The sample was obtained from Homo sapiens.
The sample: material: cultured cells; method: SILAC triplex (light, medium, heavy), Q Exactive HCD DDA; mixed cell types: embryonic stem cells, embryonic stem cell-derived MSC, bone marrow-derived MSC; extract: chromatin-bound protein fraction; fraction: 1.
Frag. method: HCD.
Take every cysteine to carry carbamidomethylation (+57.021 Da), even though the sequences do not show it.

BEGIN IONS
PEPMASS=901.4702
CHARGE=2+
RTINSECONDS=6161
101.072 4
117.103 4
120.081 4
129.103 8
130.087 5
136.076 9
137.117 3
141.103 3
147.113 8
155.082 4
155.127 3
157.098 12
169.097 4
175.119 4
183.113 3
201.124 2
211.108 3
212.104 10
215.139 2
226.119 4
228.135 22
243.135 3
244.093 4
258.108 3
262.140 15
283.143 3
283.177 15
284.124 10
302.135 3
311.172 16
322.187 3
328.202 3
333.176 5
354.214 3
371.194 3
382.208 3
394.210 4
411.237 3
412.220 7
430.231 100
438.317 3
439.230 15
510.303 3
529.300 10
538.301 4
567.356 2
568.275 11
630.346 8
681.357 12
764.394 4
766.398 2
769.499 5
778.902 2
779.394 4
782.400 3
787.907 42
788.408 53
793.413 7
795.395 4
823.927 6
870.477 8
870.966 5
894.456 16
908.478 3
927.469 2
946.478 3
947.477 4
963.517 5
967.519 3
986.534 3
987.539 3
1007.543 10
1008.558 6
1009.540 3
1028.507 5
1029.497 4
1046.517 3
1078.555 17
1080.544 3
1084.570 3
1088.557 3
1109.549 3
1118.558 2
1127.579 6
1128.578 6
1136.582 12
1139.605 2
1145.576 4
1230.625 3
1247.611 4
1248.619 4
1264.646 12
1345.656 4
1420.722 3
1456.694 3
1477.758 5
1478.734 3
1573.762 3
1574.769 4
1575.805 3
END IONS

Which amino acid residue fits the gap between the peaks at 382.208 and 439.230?
Spacing 57.022 -> glycine (G), residue mass 57.021.

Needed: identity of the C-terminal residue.
Lysine [K].

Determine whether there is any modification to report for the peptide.
No.

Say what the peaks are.
101.072 Imm-Q; 129.103 a2+; 130.087 y1-NH3+; 136.076 Imm-Y; 141.103 int. AP-CO; 147.113 y1+; 155.082 int. PG; 157.098 b2+; 169.097 int. AP; 183.113 int. TV-H2O; 201.124 int. TV; 212.104 int. PGG; 215.139 int. IT; 226.119 int. GAP; 228.135 b3+; 243.135 int. EI; 258.108 int. QE; 262.140 y2+; 283.143 int. GAPG; 284.124 int. PAD; 311.172 int. PGGV; 333.176 y3+; 354.214 a5+; 371.194 int. QEI; 382.208 b5+; 411.237 a6+; 412.220 y4-H2O+; 430.231 y4+; 439.230 b6+; 510.303 a7+; 529.300 y5+; 538.301 b7+; 568.275 int. PGGVQE; 630.346 y6+; 778.902 y15-H2O++; 779.394 y15-NH3++; 787.907 y15++; 788.408 y15++ M+1; 793.413 y7+; 795.395 b9+; 894.456 y8+; 908.478 b10+; 1007.543 y9+; 1009.540 b11+; 1136.582 y10+; 1247.611 y11-NH3+; 1248.619 y11-NH3+ M+1; 1264.646 y11+; 1420.722 y13+; 1477.758 y14+

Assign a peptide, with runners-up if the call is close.
VGAPGGVQEITYTVPADK, firm

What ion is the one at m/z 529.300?
That's y5+ at m/z 529.300, in other words the last 5 residues (VPADK), charge 1+.

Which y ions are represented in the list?
y1, y2, y3, y4, y5, y6, y7, y8, y9, y10, y11, y13, y14 and y15.

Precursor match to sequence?
Theoretical m/z 901.4702; mass error 0.0 ppm.